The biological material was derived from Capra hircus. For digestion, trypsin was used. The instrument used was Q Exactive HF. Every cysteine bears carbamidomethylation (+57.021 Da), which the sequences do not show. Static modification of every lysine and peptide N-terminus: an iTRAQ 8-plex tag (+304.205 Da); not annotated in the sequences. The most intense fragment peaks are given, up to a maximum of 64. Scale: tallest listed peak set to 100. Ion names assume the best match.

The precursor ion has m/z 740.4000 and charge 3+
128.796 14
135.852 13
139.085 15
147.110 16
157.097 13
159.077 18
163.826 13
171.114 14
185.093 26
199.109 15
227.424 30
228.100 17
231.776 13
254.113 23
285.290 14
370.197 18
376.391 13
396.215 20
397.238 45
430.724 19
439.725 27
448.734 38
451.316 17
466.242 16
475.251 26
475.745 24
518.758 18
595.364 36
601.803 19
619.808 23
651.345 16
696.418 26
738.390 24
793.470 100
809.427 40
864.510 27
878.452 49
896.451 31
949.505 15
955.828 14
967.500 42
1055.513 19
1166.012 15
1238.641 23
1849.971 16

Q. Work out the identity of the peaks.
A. 451.316 [y1 +K]; 595.364 [y3 +GS]; 696.418 [y4 +T]; 793.470 [y5 +P]; 397.238 [y5 2+]; 864.510 [y6 +A]; 738.390 [b5]; 809.427 [b6 +A]; 896.451 [b7 +S]; 967.500 [b8 +A]; 878.452 [b7-H2O]; 159.077 [int TG]; 171.114 [int VA]

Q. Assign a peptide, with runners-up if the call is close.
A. TSTGSASASTTVAPTGSK
Probability: 99%

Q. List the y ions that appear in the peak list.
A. y1, y3, y4, y5 and y6.

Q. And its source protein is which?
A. CAP-Gly domain containing linker protein 2 (CLIP2, A0A452FGC5), residues 23 to 40; it is shared, with other genes numbering 4.